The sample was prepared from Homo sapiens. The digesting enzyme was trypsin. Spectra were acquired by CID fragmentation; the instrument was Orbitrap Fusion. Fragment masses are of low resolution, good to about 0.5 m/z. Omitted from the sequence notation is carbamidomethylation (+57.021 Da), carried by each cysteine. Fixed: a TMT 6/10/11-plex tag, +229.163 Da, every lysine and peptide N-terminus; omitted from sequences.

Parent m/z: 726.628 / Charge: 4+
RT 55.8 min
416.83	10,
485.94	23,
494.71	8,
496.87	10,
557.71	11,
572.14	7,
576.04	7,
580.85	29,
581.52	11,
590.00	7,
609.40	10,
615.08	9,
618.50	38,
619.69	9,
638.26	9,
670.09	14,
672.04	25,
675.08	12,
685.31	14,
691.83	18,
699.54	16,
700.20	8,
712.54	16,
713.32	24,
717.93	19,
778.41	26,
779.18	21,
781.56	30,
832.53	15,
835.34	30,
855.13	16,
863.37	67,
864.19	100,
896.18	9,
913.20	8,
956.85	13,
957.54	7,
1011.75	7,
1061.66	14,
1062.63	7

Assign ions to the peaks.
572.14,b(3)+
576.04,y(15)+++
590.00,b(8)++
615.08,y(10)++
618.50,b(9)++
638.26,y(17)+++
672.04,y(11)++
685.31,b(4)+
778.41,y(13)++ or y(20)+++
781.56,b(12)++
832.53,b(5)+
835.34,y(14)++
863.37,y(15)++
913.20,y(16)++
956.85,y(17)++

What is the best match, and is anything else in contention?
1. VQDLFCSVGLNVNNPHFLIM(+15.99)QGR | confident

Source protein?
Structural maintenance of chromosomes protein 2 (SMC2, O95347), residues 127 to 149.